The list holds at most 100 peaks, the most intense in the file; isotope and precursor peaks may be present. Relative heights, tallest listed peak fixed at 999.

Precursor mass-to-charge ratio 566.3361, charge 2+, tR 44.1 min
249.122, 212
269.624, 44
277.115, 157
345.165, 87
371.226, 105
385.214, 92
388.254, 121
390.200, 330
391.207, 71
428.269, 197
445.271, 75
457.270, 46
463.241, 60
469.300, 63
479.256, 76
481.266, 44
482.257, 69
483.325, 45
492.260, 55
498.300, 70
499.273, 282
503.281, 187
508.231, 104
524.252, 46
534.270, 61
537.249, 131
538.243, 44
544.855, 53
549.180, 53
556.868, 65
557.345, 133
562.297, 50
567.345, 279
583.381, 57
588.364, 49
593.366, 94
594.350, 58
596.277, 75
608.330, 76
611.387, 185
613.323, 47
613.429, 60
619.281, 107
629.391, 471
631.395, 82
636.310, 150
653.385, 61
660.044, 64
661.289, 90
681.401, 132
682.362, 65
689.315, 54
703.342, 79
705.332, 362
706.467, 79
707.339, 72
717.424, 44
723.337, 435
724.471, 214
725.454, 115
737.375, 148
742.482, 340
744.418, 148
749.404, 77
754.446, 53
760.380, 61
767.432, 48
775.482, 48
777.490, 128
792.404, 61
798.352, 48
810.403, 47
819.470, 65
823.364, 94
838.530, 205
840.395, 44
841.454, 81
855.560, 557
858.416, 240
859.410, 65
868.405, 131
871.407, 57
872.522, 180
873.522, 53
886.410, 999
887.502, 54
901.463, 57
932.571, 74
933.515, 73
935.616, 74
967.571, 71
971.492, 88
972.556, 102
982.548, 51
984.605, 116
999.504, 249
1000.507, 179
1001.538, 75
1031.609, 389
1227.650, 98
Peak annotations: 388.254 y3; 629.391 y5; 742.482 y6; 855.560 y7; 984.605 y8; 277.115 b2; 390.200 b3; 503.281 b4; 744.418 b6; 872.522 b7; 371.226 y3-17; 498.300 y4-18; 499.273 y4-17; 725.454 y6-17; 838.530 y7-17; 967.571 y8-17; 982.548 b8-18; 249.122 a2; 557.345 precursor-18^2+; 385.214 int QKQ; 469.300 int ELLL; 483.325 int LLQK; 391.207 b3 iso1; 873.522 b7 iso1
Call: FELLLQKQL (prob. 99%)
Modified residues: none | Chemical formula: C54H90N12O14 | Theoretical neutral mass: 1130.6699 Da | Explained intensity: 33% | From protein: Growth arrest-specific protein 7 (GAS7, O60861) | Protein's organism: Homo sapiens | Order not shown by the fragments: L5-Q6, Q8-L9

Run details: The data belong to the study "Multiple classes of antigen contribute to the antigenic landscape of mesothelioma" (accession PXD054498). Source species: Homo sapiens. Recorded for this sample: material: pleural effusion cells; clinical group: epithelioid malignant pleural mesothelioma; extract: HLA class I peptides (W6/32 immunoprecipitation). Data were acquired on peptides that had not been treated with a protease. Note that the instrument was Bruker Daltonics timsTOF series.